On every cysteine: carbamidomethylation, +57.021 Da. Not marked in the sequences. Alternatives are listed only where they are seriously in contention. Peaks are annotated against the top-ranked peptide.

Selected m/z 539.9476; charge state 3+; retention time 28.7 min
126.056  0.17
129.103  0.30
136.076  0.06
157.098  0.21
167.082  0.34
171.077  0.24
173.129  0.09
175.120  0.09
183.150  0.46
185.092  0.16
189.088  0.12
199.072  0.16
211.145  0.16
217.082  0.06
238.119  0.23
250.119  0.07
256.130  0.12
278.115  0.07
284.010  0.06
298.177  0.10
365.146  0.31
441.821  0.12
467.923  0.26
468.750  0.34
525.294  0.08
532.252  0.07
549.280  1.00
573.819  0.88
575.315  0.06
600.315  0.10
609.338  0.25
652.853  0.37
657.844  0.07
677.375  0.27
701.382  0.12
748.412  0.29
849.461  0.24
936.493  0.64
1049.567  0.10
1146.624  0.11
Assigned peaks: imm Y at 136.076 | internal SP-CO at 157.098 | internal SP-H2O at 167.082 | y1 at 175.120 | internal PI-CO at 183.150 | internal SP at 185.092 | a2 at 189.088 | b2-H2O at 199.072 | internal PI at 211.145 | b2 at 217.082 | internal PSA-H2O at 238.119 | internal NY-CO at 250.119 | internal PSA at 256.130 | internal NY at 278.115 | internal PIS at 298.177 | y13+++ at 467.923 | y8++ at 468.750 | y9++ at 525.294 | y4-NH3 at 532.252 | y4 at 549.280 | y10++ at 573.819 | y11++ at 609.338 | y12++ at 652.853 | y5 at 677.375 | y13++ at 701.382 | y6 at 748.412 | y7 at 849.461 | y8 at 936.493 | y10 at 1146.624
Proposed peptide: ESPSAPISTAKPNYR [0.99]
Modified residues: none
Molecular formula: C70H112N20O24
Intensity explained: 82%
Bonds covered: 11 of 14
Species: Homo sapiens
Precursor neutral mass: 1616.821 Da

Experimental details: This sample is of Homo sapiens origin. How were the ions fragmented? By HCD.